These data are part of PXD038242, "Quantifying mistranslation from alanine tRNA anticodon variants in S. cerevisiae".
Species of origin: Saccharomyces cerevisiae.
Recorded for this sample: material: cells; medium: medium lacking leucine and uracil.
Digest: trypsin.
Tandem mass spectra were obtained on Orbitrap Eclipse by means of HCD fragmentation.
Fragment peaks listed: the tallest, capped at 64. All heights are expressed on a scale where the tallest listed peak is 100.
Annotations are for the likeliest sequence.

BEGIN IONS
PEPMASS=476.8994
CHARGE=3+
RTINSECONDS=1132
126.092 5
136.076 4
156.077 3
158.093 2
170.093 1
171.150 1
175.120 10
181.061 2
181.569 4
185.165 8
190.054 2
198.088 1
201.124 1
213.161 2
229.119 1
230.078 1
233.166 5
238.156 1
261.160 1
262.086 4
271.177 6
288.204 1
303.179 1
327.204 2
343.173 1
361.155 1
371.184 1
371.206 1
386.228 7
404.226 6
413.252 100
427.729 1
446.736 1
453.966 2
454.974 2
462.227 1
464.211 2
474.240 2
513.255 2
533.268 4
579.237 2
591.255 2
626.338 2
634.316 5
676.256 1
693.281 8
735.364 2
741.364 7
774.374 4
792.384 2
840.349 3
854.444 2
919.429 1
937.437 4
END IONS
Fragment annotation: y1 +R (175.120); y2 +Q (303.179); y3 +T (404.226); y4 +E (533.268); y5 +T (634.316); y6 +T (735.364); y7 +G (792.384); b2 +IV (213.161); b3 +N (327.204); b4 +M[+15.9949] (474.240); y1-NH3 (158.093); y7-H2O (774.374); y8-H2O (937.437); a2 (185.165); int(VNM[+15.9949]) (361.155); imm. Y (136.076)
Peptide candidates:
1) IVNM[+15.9949]YGTTETQR	0.99
PTMs: oxidation on M4
Elemental formula: C59H97N17O22S
Calculated monoisotopic mass: 1427.6715 Da
Precursor error: +3.4 ppm
Matched intensity: 24%
Bonds covered: 10 of 11
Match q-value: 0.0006
From protein: L-2-aminoadipate reductase (LYS2, P07702)
Another precursor seems to contribute: LFNDSSDR [z=2] - b2 (261.160); y4 (464.211); y5 (579.237); y6 (693.281); y7 (840.349)